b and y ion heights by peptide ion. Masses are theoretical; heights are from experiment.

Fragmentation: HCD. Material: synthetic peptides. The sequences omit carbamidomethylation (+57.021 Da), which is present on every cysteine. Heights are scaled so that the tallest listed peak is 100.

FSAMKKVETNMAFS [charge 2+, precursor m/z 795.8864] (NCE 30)
[
(106.0499;7.1) "y(1)"
(235.1077;78.6) "b(2)"
(253.1183;100.0) "y(2)"
(306.1448;62.3) "b(3)"
(437.1853;20.4) "b(4)"
(565.2803;12.2) "b(5)"
(568.7921;28.6) "b(10)^2"
(634.3123;32.6) "b(11)^2"
(669.8309;79.6) "b(12)^2"
(693.3752;19.4) "b(6)"
(743.3651;26.5) "b(13)^2"
(792.4437;27.5) "b(7)"
(921.4863;22.4) "b(8)"
(1022.5339;17.3) "b(9)"
(1136.5769;13.3) "b(10)"
(1267.6173;15.3) "b(11)"
(1285.6279;9.2) "y(11)"
(1338.6544;40.8) "b(12)"
]

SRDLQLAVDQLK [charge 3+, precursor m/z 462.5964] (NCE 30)
[
(147.1128;6.0) "y(1)"
(236.6293;2.0) "b(4)^2"
(244.1404;2.0) "b(2)"
(260.1969;10.0) "y(2)"
(300.6586;14.0) "b(5)^2"
(301.6790;5.0) "y(5)^2"
(337.1976;2.0) "y(6)^2"
(357.2007;3.0) "b(6)^2"
(359.1674;17.0) "b(3)"
(388.2554;10.0) "y(3)"
(472.2514;36.0) "b(4)"
(503.2824;43.0) "y(4)"
(600.3100;100.0) "b(5)"
(602.3508;72.0) "y(5)"
(673.3879;65.0) "y(6)"
(713.3940;31.0) "b(6)"
(784.4312;10.0) "b(7)"
(786.4720;25.0) "y(7)"
]

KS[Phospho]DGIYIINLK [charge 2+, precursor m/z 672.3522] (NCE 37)
[
(147.1128;83.8) "y(1)"
(260.1969;69.8) "y(2)"
(296.1006;7.0) "b(2)"
(374.2398;100.0) "y(3)"
(487.3239;69.8) "y(4)"
(600.4079;27.9) "y(5)"
(744.2964;16.3) "b(6)"
(763.4713;44.2) "y(6)"
(857.3804;23.3) "b(7)"
(933.5768;16.3) "y(8)"
(970.4645;9.3) "b(8)"
(1048.6038;18.6) "y(9)"
]

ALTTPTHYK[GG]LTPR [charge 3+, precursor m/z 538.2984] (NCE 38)
[
(175.1190;11.0) "y(1)"
(185.1284;39.0) "b(2)"
(272.1717;30.0) "y(2)"
(286.1761;5.0) "b(3)"
(373.2194;22.0) "y(3)"
(446.2560;6.0) "y(6)^2"
(486.3035;30.0) "y(4)"
(514.7855;100.0) "y(7)^2"
(565.3093;39.0) "y(8)^2"
(585.3243;4.0) "b(6)"
(613.8356;97.0) "y(9)^2"
(664.3595;23.0) "y(10)^2"
(714.8834;11.0) "y(11)^2"
(728.4413;52.0) "y(5)"
(891.5047;95.0) "y(6)"
(1028.5636;40.0) "y(7)"
(1129.6113;24.0) "y(8)"
(1226.6641;30.0) "y(9)"
]

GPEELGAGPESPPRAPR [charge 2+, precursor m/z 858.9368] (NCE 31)
[
(652.8571;100.0) "y(13)^2"
(693.4155;33.3) "y(6)"
(717.3784;100.0) "y(14)^2"
(780.4475;100.0) "y(7)"
(1191.6229;33.3) "y(12)"
]

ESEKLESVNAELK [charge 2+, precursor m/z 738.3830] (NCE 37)
[
(147.1128;89.0) "y(1)"
(217.0819;24.0) "b(2)"
(260.1969;100.0) "y(2)"
(346.1245;11.0) "b(3)"
(389.2395;21.0) "y(3)"
(460.2766;33.0) "y(4)"
(474.2195;12.0) "b(4)"
(544.2669;6.0) "b(10)^2"
(565.8244;15.0) "y(10)^2"
(574.3195;43.0) "y(5)"
(587.3035;28.0) "b(5)"
(673.3879;18.0) "y(6)"
(716.3461;16.0) "b(6)"
(760.4199;55.0) "y(7)"
(803.3781;8.0) "b(7)"
(889.4625;81.0) "y(8)"
(902.4465;9.0) "b(8)"
(1002.5466;74.0) "y(9)"
(1016.4895;6.0) "b(9)"
(1087.5266;8.0) "b(10)"
(1130.6416;13.0) "y(10)"
(1216.5692;4.0) "b(11)"
(1259.6842;2.0) "y(11)"
]

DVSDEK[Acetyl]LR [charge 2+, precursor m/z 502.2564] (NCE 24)
[
(175.1190;3.0) "y(1)"
(215.1026;29.0) "b(2)"
(288.2030;3.0) "y(2)"
(302.1347;3.0) "b(3)"
(395.2087;14.0) "y(6)^2"
(444.7429;1.0) "y(7)^2"
(458.3085;6.0) "y(3)"
(587.3511;10.0) "y(4)"
(702.3781;14.0) "y(5)"
(789.4101;100.0) "y(6)"
]

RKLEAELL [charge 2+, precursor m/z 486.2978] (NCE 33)
[
(132.1019;20.0) "y(1)"
(245.1860;21.0) "y(2)"
(264.1686;1.0) "b(4)^2"
(285.2033;2.0) "b(2)"
(299.6872;7.0) "b(5)^2"
(364.2085;21.0) "b(6)^2"
(398.2874;3.0) "b(3)"
(420.7505;21.0) "b(7)^2"
(527.3300;17.0) "b(4)"
(598.3671;15.0) "b(5)"
(727.4097;100.0) "b(6)"
(840.4938;21.0) "b(7)"
]

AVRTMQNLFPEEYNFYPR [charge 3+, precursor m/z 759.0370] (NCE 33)
[
(171.1128;3.0) "b(2)"
(175.1190;13.0) "y(1)"
(272.1717;14.0) "y(2)"
(401.2054;14.0) "b(7)^2"
(435.2350;13.0) "y(3)"
(457.7475;6.0) "b(8)^2"
(559.3021;5.0) "b(5)"
(582.3035;9.0) "y(4)"
(607.7775;18.0) "y(9)^2"
(687.3607;12.0) "b(6)"
(696.3464;16.0) "y(5)"
(801.4036;57.0) "b(7)"
(859.4097;21.0) "y(6)"
(914.4877;36.0) "b(8)"
(988.4523;19.0) "y(7)"
(1061.5560;26.0) "b(9)"
(1117.4949;16.0) "y(8)"
(1214.5476;100.0) "y(9)"
(1361.6161;11.0) "y(10)"
]

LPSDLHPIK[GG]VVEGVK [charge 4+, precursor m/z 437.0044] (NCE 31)
[
(147.1128;60.0) "y(1)"
(211.1441;19.0) "b(2)"
(246.1812;8.0) "y(2)"
(266.1605;3.0) "y(5)^2"
(303.2027;51.0) "y(3)"
(332.1767;4.0) "b(6)^2"
(380.7030;3.0) "b(7)^2"
(413.2031;21.0) "b(4)"
(432.2453;70.0) "y(4)"
(436.7636;7.0) "y(7)^2"
(437.2451;8.0) "b(8)^2"
(483.2804;5.0) "y(12)^3"
(531.3137;52.0) "y(5)"
(541.8320;81.0) "y(9)^2"
(544.6420;100.0) "y(14)^3"
(610.3615;21.0) "y(10)^2"
(630.3821;30.0) "y(6)"
(663.3461;12.0) "b(6)"
(666.9036;9.0) "y(11)^2"
(724.4170;23.0) "y(12)^2"
(760.3988;14.0) "b(7)"
(767.9330;78.0) "y(13)^2"
(872.5200;18.0) "y(7)"
(985.6041;6.0) "y(8)"
(1082.6569;41.0) "y(9)"
]